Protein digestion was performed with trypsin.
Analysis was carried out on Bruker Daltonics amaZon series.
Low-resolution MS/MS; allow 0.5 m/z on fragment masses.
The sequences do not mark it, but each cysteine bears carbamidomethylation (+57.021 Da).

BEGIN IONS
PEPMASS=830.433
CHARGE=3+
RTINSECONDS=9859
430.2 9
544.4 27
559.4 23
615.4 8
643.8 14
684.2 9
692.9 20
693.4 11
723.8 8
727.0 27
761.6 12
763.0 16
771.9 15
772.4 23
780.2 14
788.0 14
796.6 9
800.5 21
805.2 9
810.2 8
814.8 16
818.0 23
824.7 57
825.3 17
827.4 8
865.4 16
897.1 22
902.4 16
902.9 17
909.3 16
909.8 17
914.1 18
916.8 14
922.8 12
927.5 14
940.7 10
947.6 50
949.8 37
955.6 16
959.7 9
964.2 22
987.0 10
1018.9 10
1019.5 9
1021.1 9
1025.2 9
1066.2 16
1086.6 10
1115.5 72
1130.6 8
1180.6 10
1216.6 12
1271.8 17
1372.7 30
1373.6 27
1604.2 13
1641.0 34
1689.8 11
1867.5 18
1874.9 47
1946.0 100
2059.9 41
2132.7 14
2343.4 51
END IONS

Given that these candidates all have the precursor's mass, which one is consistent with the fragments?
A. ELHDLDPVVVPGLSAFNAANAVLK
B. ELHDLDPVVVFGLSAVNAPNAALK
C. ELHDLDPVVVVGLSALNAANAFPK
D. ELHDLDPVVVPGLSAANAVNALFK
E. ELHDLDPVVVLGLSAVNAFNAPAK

Answer: A

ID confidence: 99%
Peak assignments: 430.2 is y4, 544.4 is y5, 559.4 is b10^2, 615.4 is y6, 692.9 is b13^2, 763.0 is b15-18^2, 771.9 is b15^2, 800.5 is y8, 824.7 is precursor-18^3, 827.4 is y17-17^2, 902.9 is b17^2, 947.6 is y9, 1066.2 is b21^2, 1115.5 is b22^2, 1180.6 is y23^2, 1271.8 is b12, 1372.7 is y14, 1373.6 is y14 M+1, 1689.8 is b16, 1874.9 is b18, 1946.0 is b19, 2059.9 is b20, 2343.4 is b23